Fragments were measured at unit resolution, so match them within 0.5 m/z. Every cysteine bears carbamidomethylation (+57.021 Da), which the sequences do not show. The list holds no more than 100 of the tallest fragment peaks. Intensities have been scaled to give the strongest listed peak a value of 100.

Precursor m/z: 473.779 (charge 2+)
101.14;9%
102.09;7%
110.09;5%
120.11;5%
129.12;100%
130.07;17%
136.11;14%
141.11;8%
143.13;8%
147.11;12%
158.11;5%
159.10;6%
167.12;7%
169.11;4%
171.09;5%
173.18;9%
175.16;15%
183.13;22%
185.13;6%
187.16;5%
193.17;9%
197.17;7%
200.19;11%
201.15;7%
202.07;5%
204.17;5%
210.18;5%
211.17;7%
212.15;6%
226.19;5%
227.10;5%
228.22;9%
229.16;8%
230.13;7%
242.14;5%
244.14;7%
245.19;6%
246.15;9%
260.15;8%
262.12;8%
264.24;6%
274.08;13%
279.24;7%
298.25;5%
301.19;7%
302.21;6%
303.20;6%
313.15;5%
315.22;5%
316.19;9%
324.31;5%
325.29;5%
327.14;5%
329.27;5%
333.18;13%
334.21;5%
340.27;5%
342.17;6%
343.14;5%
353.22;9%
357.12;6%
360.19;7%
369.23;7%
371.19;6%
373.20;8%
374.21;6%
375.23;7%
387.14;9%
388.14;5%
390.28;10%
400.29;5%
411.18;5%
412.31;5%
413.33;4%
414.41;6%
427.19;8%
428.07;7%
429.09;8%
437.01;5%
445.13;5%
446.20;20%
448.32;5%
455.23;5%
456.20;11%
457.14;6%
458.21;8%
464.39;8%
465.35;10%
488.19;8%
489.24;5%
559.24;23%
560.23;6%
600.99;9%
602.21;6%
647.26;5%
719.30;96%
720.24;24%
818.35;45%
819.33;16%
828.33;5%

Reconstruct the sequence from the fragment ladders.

A precursor at m/z 473.779 with charge 2+ means a neutral mass of 945.543 Da.

Starting from water plus a proton (19.018), the y series reads from the C-terminus:
y1 175.16: +156.14 = R
y2 262.12: +86.96 = S
y3 333.18: +71.06 = A
y4 446.20: +113.02 = L/I
y5 559.24: +113.04 = L/I
y6 719.30: +160.06 = C(+57.02)
y7 818.35: +99.05 = V
Remaining mass between the last y ion and MH+: 128.20 = K/Q

The matched peptide is KVCLIASR, calculated mass 945.543 Da. The mass differences alone cannot distinguish L from I or K from Q.

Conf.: 0.99
Fragment annotation: y6 at 719.30; y7 at 818.35; y6 isotope at 720.24; y5 at 559.24; y4 at 446.20; y7 isotope at 819.33; y1 at 175.16; y3 at 333.18; a2 at 200.19; b2 at 228.22; a1 at 101.14; y3-NH3 at 316.19; y2 at 262.12; b2-NH3 at 211.17; y5 isotope at 560.23; b3-NH3 at 371.19; b2-H2O at 210.18